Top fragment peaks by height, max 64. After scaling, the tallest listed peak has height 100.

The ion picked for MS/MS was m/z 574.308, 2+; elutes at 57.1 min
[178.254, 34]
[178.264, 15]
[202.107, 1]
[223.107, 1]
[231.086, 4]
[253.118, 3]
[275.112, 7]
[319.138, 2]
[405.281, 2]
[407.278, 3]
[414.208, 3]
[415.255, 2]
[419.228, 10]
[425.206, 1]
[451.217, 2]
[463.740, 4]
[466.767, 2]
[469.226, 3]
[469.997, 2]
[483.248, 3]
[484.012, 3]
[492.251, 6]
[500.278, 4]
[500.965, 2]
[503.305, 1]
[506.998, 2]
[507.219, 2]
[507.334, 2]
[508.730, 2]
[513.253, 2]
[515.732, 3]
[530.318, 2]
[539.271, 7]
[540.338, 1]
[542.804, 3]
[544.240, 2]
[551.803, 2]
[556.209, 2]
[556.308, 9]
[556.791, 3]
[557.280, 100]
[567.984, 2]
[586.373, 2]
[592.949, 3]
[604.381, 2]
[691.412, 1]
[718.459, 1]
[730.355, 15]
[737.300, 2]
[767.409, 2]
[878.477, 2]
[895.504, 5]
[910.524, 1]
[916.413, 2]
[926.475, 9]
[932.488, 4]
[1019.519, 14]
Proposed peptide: KSFKLSGFSF - 0.90
Calculated monoisotopic mass: 1146.6073 Da
Taxon: Homo sapiens
Measured neutral mass: 1146.601 Da
Assigned peaks: y2 at 253.118; y5 at 544.240; y8 at 932.488; y9 at 1019.519; b5 at 604.381; b6 at 691.412; b8 at 895.504; y7-H2O at 767.409; b5-H2O at 586.373; b8-NH3 at 878.477

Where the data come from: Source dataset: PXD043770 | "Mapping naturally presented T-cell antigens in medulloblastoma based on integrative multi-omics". Source organism: Homo sapiens. Recorded for this sample: material: brain tumor tissue; clinical group: medulloblastoma; extract: HLA class I immunoprecipitation (W6/32). Peptides analyzed as is, no protease digest. Run on Orbitrap Fusion Lumos, fragmented with CID.